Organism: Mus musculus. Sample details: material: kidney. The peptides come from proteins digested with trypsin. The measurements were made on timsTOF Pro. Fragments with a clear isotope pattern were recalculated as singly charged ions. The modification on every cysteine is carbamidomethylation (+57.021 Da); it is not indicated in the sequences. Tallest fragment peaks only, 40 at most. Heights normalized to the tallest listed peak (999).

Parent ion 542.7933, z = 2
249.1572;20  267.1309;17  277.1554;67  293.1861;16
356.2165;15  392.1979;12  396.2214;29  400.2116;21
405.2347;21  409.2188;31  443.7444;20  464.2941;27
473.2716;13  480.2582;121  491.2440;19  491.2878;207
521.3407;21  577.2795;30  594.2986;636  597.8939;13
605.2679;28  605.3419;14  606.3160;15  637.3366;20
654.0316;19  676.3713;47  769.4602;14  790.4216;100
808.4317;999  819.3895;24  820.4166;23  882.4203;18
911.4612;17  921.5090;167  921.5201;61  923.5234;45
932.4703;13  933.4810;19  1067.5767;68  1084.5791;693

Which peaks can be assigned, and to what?
y3 at 409.2188; y4 at 480.2582; y5 at 594.2986; y6 at 808.4317; y7 at 921.5201; b2 at 277.1554; b3 at 491.2878; b5 at 676.3713; y3-17 at 392.1979; y5-17 at 577.2795; b3-18 at 473.2716; a2 at 249.1572; precursor at 1084.5791

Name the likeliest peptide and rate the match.
YLK[+86.0368]NAYAR [0.90]

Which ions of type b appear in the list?
b2, b3 and b5.

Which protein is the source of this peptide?
Chloride intracellular channel protein 5 (Clic5, Q8BXK9), residues 217 to 224.

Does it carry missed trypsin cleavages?
Missed cleavages: none.